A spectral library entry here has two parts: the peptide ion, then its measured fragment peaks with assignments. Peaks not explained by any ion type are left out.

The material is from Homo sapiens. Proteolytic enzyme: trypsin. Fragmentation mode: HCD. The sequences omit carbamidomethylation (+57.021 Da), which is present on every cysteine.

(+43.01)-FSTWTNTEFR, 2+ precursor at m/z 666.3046
(112.087 1)(imm(R-17))  (120.081 71)(imm(F))  (158.091 3)(y1-17)
(159.092 30)(imm(W))  (161.091 2)(internal ST-28)  (163.087 78)(a1)
(171.075 3)(internal ST-18)  (175.119 16)(y1)  (189.085 2)(internal ST)
(191.081 48)(b1)  (216.097 3)(internal TN)  (260.102 24)(b2-18)
(260.138 11)(internal TW-28)  (270.122 3)(internal TW-18)  (278.114 7)(b2)
(288.134 9)(internal TW)  (305.161 5)(y2-17)  (322.187 28)(y2)
(361.150 24)(b3-18)  (379.159 3)(b3)  (446.190 1)(internal TNTE)
(451.232 6)(y3)  (468.715 3)(y7-17^2)  (518.746 4)(y8-18^2)
(535.254 2)(y4-17)  (547.228 5)(b4-18)  (552.278 11)(y4)
(649.294 6)(y5-17)  (749.356 6)(y6-18)  (750.344 10)(y6-17)
(767.367 100)(y6)  (935.438 6)(y7-18)  (936.426 6)(y7-17)
(953.447 60)(y7)  (1036.484 3)(y8-18)  (1054.494 24)(y8)
(1123.515 5)(y9-18)  (1141.527 40)(y9)
Confidence in the match: almost certain, 99%

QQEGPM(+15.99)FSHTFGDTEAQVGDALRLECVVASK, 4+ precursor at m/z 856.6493
(120.080 32)(imm(F))  (129.101 100)(y1-18)  (130.085 35)(y1-17)
(147.112 49)(y1)  (216.133 22)(y2-18)  (234.143 86)(y2)
(239.112 21)(b2-18)  (240.096 90)(b2-17)  (257.123 29)(b2)
(305.180 68)(y3)  (323.169 14)(y6-18^2)  (368.155 19)(b3-18)
(369.137 18)(b3-17)  (404.248 22)(y4)  (426.160 18)(b4-17)
(443.189 15)(b4)  (571.237 17)(b10-18^2)  (623.350 23)(y11^2)
(663.346 17)(y6)  (709.371 37)(y13^2)  (709.874 40)(y13^2+i)
(758.908 25)(y14^2)  (852.399 52)(prec-17^4)  (852.650 14)(prec-17^4+i)
(858.455 25)(y16^2)  (903.366 22)(b8-18)  (922.977 19)(y17^2)
(945.390 16)(b17-18^2)  (973.492 35)(y18^2)  (1013.482 16)(y28^3)
(1059.524 40)(y20^2)  (1133.056 30)(y21^2)  (1183.583 24)(y22^2)
(1417.733 32)(y13)
Confidence in the match: highly likely, 90%

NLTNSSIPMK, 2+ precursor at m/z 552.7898
(129.103 30)(y1-18)  (130.087 16)(y1-17)  (147.113 24)(y1)
(200.140 90)(a2)  (211.109 6)(b2-17)  (228.135 26)(b2)
(278.154 8)(y2)  (311.172 6)(b3-18)  (357.196 3)(y3-18)
(375.207 100)(y3)  (390.161 3)(internal TNSS)  (430.223 3)(y8-18^2)
(488.293 5)(y4)  (575.325 7)(y5)  (662.358 18)(y6)
(712.365 3)(b7-18)  (759.377 3)(y7-17)  (776.399 26)(y7)
(859.438 7)(y8-18)  (860.422 6)(y8-17)  (877.447 59)(y8)
Confidence in the match: almost certain, 99%

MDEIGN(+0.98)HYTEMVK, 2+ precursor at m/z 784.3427
(102.055 7)(imm(E))  (104.053 24)(imm(M))  (110.072 4)(imm(H))
(129.103 17)(y1-18)  (130.087 18)(y1-17)  (136.076 7)(imm(Y))
(147.113 37)(y1)  (215.139 9)(internal EI-28)  (217.082 3)(internal DE-28)
(219.080 13)(a2)  (225.124 6)(internal EI-18)  (243.134 5)(internal EI)
(245.077 21)(internal DE)  (246.181 15)(y2)  (247.075 73)(b2)
(310.114 4)(internal GN(+0.98)H)  (348.122 8)(a3)  (358.161 5)(internal DEI)
(376.117 100)(b3)  (377.222 10)(y3)  (415.182 3)(internal DEIG)
(454.222 5)(y7^2)  (461.207 10)(a4)  (489.201 6)(b4)
(506.264 6)(y4)  (511.735 4)(y8^2)  (531.239 3)(y9-18^2)
(540.245 15)(y9^2)  (587.781 5)(y10-18^2)  (596.787 14)(y10^2)
(607.313 16)(y5)  (652.305 14)(y11-18^2)  (710.314 3)(y12-17^2)
(718.823 14)(y12^2)  (770.377 25)(y6)  (775.337 8)(prec-18^2)
(798.309 10)(b7)  (907.436 29)(y7)  (933.379 16)(a8)
(961.370 4)(b8)  (1022.462 22)(y8)  (1061.473 9)(y9-18)
(1062.454 3)(y9-17)  (1079.484 90)(y9)  (1173.452 4)(b10-18)
(1191.461 12)(b10)  (1303.604 3)(y11-18)  (1304.489 3)(b11-18)
(1321.601 3)(y11)  (1421.575 6)(b12)  (1436.638 7)(y12)
Confidence in the match: almost certain, 99%

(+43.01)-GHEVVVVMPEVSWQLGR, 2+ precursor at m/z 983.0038
(110.072 9)(imm(H))  (175.119 10)(y1)  (210.098 6)(a2)
(238.093 29)(b2)  (367.136 100)(b3)  (466.205 65)(b4)
(565.265 56)(b5)  (664.341 36)(b6)  (763.415 7)(b7)
(1071.557 53)(y9)  (1202.584 42)(y10)  (1301.673 52)(y11)
(1400.742 64)(y12)  (1499.826 40)(y13)  (1598.880 10)(y14)
Confidence in the match: almost certain, 99%